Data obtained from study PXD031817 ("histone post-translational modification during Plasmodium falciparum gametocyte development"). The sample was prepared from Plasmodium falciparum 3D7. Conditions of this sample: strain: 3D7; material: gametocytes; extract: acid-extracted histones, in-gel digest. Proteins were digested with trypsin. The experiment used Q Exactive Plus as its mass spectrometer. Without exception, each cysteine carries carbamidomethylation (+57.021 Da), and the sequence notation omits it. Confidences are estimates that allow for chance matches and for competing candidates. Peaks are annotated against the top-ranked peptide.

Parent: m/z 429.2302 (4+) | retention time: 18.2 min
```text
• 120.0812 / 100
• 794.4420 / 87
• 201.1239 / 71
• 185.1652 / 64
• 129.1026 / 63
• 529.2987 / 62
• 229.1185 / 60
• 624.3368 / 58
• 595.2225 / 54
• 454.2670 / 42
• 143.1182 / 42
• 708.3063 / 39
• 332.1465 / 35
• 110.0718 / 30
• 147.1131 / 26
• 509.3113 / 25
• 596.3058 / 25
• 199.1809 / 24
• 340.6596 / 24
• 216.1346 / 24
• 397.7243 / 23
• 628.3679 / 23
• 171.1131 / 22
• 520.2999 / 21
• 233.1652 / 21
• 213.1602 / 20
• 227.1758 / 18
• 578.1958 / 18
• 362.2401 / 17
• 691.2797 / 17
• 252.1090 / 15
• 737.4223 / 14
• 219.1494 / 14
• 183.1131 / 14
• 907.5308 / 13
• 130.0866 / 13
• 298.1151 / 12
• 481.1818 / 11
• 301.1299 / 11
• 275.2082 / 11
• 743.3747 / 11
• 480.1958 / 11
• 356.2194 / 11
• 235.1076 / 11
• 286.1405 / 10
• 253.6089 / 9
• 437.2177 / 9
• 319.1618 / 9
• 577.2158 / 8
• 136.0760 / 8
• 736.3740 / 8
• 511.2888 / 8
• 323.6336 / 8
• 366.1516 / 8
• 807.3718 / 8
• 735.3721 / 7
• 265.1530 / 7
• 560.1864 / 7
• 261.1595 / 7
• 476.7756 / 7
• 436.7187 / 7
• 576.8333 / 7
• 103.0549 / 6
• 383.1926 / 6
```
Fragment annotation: 110.0718 = immonium H, 120.0812 = immonium F, 129.1026 = y1-H2O, 130.0866 = y1-NH3, 143.1182 = internal LG-CO, 147.1131 = y1, 171.1131 = internal LG, 185.1652 = internal LV-CO, 201.1239 = internal DL-CO, 213.1602 = internal LV, 216.1346 = internal SK, 229.1185 = internal DL, 235.1076 = internal FS, 252.1090 = b3, 275.2082 = y2, 286.1405 = internal GID, 298.1151 = b6++, 362.2401 = y3, 366.1516 = b4, 397.7243 = y7++, 454.2670 = y8++, 480.1958 = b5, 481.1818 = internal HNND, 509.3113 = y4, 577.2158 = b6-H2O, 578.1958 = b6-NH3, 595.2225 = b6, 624.3368 = y5, 691.2797 = b7-NH3, 708.3063 = b7, 737.4223 = y6, 794.4420 = y7, 807.3718 = b8, 907.5308 = y8
Possible identities:
1. GGHNNDLVLGIDFSKK (confidence 99%)
Modifications: none
Molecular formula: C75H120N22O24
Monoisotopic mass: 1712.8846 Da
Mass error: +4.1 ppm
Explained intensity: 71%
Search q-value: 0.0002
From protein: Secreted ookinete protein, putative (PF3D7_0513700, A0A5K1K8W5)
Position in protein: 582-597
Organism: Plasmodium falciparum